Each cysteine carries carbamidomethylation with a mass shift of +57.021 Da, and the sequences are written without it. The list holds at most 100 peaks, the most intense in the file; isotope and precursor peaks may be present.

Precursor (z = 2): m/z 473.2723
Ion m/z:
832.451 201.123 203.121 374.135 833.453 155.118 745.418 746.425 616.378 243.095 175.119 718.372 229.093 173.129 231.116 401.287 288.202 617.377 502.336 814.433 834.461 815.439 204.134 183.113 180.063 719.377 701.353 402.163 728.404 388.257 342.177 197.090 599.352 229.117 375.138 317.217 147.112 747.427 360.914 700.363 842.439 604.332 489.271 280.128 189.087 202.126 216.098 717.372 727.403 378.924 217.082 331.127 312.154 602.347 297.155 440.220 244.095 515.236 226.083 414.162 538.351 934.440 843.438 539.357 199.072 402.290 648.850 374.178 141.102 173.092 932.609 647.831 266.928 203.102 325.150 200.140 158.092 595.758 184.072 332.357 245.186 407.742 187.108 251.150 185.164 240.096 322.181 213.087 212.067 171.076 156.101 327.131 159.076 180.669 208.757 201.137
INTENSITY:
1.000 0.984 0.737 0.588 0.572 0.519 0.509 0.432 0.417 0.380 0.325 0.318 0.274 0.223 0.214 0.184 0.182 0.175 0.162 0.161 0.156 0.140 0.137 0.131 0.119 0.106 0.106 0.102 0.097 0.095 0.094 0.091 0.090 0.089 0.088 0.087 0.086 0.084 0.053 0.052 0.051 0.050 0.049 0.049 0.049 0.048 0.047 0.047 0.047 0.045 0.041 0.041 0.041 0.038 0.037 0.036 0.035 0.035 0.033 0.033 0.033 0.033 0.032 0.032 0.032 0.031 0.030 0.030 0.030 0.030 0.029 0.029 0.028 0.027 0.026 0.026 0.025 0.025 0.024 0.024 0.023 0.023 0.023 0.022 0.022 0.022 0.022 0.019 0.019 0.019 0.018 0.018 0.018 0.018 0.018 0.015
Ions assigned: 175.119 y1 +R, 288.202 y2 +L, 401.287 y3 +L, 502.336 y4 +T, 616.378 y5 +N, 745.418 y6 +E, 832.451 y7 +S, 201.123 b2 +LS, 158.092 y1-NH3, 599.352 y5-NH3, 727.403 y6-H2O, 183.113 b2-H2O, 312.154 b3-H2O, 173.129 a2, 189.087 internal SE-CO, 199.072 internal SE-H2O, 216.098 internal NT, 217.082 internal SE, 331.127 internal SEN, 202.126 b2 iso1, 402.290 y3 iso1, 617.377 y5 iso1, 746.425 y6 iso1, 747.427 y6 iso2, 833.453 y7 iso1, 834.461 y7 iso2
Best hit: LSENTLLR (prob. 99%)
Modifications: none; Elemental formula: C40H72N12O14; Calculated mass: 944.5291 Da; Precursor error: +1.0 ppm; Explained intensity: 50%; Protein: FecR protein domain-containing protein (B9G79_04195, A0A1Z3N5T6); Position in protein: 95-102; Protein's organism: Bdellovibrio bacteriovorus; Measured neutral mass: 944.530 Da
Likely interfering peptide: DLNTDALGK [z=2] - 147.112 y1, 204.134 y2, 229.117 b2, 317.217 y3, 388.257 y4, 604.332 y6, 718.372 y7

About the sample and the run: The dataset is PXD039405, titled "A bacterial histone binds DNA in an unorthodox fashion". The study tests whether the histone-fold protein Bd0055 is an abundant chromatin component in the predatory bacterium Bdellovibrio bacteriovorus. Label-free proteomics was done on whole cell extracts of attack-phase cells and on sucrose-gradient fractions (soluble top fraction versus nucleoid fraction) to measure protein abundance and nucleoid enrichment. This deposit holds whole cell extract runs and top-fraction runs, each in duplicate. The sample: organism: Bdellovibrio bacteriovorus; material: cells; extract: whole cell extract; method: Q Exactive, HCD, 120 min gradient. Proteins were subjected to digestion with trypsin. Peptides were fragmented with HCD.